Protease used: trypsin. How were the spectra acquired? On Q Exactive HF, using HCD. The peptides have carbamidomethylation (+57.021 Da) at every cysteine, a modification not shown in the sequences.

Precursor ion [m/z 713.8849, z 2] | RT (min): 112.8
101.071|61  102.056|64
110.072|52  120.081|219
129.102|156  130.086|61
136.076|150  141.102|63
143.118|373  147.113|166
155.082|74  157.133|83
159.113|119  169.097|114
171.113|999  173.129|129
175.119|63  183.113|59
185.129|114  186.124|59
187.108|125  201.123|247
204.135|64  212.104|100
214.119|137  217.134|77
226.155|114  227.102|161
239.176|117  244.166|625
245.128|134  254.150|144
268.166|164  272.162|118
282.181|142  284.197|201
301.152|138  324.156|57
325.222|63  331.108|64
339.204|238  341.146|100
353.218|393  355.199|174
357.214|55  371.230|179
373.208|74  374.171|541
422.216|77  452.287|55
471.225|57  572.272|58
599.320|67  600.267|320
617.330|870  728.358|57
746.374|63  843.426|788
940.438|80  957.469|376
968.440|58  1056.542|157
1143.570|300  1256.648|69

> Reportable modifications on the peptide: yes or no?
Modifications to report: none.

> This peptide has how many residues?
A total of 13 residues.

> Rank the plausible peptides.
VALSVNPEPFEPK (0.99)

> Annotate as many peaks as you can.
imm(E) (102.06), imm(F) (120.08), y1-18 (129.10), y1-17 (130.09), a2 (143.12), y1 (147.11), internal-AL-28 (157.13), internal-SV-28 (159.11), internal-SV-18 (169.10), b2 (171.11), internal-LS-28 (173.13), internal-LS-18 (183.11), internal-AL (185.13), internal-VN-28 (186.12), internal-SV (187.11), internal-LS (201.12), internal-NP (212.10), internal-VN (214.12), internal-PF-28 (217.13), y2-18 (226.16), internal-PE (227.10), y2 (244.17), internal-PF (245.13), internal-ALS-18 (254.15), internal-ALS (272.16), b3 (284.20), internal-SVN (301.15), internal-PEP (324.16), internal-NPE (341.15), b4-18 (353.22), y3-18 (355.20), b4 (371.23), y3 (373.21), internal-EPF (374.17), y7^2 (422.22), b5-18 (452.29), internal-PEPF (471.23), y5-18 (599.32), internal-PEPFE (600.27), y5 (617.33), y6-18 (728.36), y6 (746.37), y7 (843.43), y8-17 (940.44), y8 (957.47), y9 (1056.54), y10 (1143.57), y11 (1256.65)

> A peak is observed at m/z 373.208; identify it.
The identity of the m/z 373.208 peak is y3: the last 3 residues (EPK), charge 1+.

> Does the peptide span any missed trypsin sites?
None.